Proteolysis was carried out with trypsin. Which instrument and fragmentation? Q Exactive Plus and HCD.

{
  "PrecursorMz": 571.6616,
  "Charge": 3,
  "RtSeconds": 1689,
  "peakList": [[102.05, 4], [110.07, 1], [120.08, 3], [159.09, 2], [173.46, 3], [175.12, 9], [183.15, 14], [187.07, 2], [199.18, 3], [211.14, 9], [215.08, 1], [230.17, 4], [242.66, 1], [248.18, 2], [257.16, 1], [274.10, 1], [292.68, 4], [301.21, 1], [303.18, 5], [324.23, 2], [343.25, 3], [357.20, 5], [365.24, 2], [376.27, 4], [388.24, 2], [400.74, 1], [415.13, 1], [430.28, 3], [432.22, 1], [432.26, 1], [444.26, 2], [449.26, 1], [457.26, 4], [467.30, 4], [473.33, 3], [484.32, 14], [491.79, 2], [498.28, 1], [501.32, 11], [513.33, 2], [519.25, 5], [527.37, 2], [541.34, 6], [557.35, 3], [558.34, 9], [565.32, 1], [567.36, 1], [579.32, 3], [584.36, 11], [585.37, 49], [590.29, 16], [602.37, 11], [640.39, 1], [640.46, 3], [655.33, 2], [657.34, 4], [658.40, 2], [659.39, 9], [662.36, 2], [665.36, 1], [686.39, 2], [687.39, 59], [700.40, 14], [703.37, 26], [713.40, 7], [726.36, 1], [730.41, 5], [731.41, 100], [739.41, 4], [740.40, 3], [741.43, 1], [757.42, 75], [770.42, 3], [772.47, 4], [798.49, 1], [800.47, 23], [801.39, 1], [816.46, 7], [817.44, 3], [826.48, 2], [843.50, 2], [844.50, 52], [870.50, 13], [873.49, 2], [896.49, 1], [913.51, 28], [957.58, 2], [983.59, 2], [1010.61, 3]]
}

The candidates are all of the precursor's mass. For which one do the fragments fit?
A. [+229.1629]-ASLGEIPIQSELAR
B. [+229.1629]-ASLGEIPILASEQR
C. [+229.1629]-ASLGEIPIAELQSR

B, that is, [+229.1629]-ASLGEIPILASEQR. The number of matched b and y ions is 12 for A, 16 for B and 12 for C.

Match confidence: 0.99
Identified fragments: imm E 102.05 | y1 175.12 | tag ion 230.17 | b1 301.21 | y2 303.18 | int. IPI 324.23 | b2 388.24 | y3 432.22 | y8^2 457.26 | a3 473.33 | b3 501.32 | y4 519.25 | b4 558.34 | y5 590.29 | a5 659.39 | b5 687.39 | y6 703.37 | a6 772.47 | b6 800.47 | y7 816.46 | y8 913.51 | b8 1010.61